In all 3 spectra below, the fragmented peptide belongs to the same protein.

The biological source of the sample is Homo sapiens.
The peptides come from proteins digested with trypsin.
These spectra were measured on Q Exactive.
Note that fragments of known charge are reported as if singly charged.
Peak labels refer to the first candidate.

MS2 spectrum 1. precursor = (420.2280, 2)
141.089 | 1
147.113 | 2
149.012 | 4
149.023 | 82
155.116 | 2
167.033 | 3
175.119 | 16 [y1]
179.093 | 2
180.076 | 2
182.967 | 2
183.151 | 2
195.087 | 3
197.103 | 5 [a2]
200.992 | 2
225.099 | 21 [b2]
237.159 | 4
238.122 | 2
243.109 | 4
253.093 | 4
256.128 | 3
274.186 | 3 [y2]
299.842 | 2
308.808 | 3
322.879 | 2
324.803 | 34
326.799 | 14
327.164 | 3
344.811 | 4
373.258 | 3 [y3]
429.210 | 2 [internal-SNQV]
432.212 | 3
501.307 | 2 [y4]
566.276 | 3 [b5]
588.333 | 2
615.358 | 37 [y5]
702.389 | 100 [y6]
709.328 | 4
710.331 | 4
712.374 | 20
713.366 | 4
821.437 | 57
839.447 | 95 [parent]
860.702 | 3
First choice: HSNQVVR, probability 0.99

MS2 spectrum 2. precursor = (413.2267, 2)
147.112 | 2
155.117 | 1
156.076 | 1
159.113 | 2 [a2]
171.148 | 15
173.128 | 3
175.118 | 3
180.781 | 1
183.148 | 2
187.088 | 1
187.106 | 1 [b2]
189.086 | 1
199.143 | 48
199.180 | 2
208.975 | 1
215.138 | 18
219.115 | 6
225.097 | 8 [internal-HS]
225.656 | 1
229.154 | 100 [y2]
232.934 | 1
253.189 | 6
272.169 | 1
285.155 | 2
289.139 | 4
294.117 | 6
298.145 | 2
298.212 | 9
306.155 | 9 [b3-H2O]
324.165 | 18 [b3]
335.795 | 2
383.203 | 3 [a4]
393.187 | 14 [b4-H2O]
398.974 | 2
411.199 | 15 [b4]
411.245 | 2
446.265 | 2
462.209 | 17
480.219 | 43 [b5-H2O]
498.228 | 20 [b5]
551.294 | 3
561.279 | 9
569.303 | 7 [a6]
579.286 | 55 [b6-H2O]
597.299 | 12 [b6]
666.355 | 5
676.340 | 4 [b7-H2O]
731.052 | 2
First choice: SVHSSVPL, probability 0.95

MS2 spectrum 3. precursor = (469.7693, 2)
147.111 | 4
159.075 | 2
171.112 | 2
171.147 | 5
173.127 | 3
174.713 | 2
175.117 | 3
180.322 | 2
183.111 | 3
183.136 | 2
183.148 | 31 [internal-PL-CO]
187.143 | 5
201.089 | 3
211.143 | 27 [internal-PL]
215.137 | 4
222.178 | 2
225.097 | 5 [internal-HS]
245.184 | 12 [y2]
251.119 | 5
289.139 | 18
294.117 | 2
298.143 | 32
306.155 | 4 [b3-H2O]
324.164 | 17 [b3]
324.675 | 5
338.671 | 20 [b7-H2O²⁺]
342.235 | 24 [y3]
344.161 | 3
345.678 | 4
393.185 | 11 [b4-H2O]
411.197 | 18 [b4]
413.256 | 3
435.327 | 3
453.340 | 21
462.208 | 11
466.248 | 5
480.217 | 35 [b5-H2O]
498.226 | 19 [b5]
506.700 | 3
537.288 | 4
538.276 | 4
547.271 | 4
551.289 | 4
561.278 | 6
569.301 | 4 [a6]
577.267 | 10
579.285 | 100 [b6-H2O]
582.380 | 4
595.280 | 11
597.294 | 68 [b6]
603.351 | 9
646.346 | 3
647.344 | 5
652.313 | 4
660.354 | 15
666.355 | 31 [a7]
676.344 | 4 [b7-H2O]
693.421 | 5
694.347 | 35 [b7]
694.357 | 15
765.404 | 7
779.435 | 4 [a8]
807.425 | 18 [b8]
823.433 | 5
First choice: SVHSSVPLL, probability 0.99

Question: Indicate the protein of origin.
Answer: Acetyl-CoA carboxylase 1 (ACACA, Q13085).